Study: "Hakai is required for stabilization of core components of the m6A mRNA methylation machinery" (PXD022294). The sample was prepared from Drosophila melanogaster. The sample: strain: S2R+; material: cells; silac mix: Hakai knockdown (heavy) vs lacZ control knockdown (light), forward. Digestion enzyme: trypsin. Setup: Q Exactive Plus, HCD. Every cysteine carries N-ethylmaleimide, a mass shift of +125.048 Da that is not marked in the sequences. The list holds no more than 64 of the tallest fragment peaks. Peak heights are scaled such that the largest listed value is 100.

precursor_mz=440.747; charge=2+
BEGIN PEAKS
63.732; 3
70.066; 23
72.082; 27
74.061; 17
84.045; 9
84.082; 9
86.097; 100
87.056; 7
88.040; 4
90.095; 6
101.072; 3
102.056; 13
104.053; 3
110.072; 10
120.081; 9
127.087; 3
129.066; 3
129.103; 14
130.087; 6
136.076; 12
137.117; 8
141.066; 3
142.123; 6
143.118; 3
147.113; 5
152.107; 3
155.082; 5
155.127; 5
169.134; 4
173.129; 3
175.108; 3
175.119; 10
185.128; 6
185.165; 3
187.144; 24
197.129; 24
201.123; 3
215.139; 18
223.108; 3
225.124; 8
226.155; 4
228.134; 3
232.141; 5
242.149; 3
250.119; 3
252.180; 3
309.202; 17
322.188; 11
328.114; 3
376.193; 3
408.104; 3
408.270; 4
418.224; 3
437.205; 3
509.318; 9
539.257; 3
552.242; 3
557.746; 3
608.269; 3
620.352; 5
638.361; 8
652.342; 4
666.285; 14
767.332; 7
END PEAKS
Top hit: ELETVGPK(+8.01)
Match confidence: 0.95
Runners-up: none close
Molecular formula: C32[13C]6H65N7[15N]2O14
Calculated mass: 879.4793 Da
Organism: Drosophila melanogaster
Measured neutral mass: 879.479 Da
Peak identities: imm P at 70.066 | imm V at 72.082 | imm T at 74.061 | imm E-H2O at 84.045 | imm L/I at 86.097 | a1+ at 102.056 | GP-CO internal at 127.087 | y1-H2O+ at 137.117 | GP internal at 155.082 | y1+ at 155.127 | TV-CO internal at 173.129 | TV internal at 201.123 | a2+ at 215.139 | b2-H2O+ at 225.124 | y2+ at 252.180 | y3+ at 309.202 | y4+ at 408.270 | y5+ at 509.318 | y6-H2O+ at 620.352 | y6+ at 638.361